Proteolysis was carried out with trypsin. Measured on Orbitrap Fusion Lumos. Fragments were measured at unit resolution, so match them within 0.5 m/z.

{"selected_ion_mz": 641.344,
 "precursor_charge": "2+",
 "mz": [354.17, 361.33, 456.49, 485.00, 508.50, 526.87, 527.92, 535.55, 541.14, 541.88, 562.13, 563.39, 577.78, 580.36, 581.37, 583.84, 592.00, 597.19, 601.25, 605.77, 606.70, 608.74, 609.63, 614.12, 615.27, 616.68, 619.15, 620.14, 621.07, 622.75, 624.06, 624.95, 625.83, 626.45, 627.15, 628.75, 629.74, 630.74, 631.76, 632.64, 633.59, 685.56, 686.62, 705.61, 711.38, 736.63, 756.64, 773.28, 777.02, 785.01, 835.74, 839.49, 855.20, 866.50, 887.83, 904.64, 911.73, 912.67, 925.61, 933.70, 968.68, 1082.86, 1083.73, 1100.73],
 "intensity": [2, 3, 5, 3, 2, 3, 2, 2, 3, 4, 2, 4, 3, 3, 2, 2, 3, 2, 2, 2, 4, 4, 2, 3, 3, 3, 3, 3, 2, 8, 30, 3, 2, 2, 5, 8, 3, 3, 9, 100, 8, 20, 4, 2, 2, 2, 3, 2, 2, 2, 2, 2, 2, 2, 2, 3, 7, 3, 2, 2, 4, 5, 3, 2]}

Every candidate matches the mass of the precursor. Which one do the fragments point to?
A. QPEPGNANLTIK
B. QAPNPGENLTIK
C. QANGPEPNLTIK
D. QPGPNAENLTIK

C

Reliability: 0.98
Matched peaks:
361.33 → y3
580.36 → b6-17
632.64 → precursor-18^2
685.56 → y6
686.62 → y6 13C
904.64 → b9-17
911.73 → y8
912.67 → y8 13C
968.68 → y9
1082.86 → y10
1083.73 → y10 13C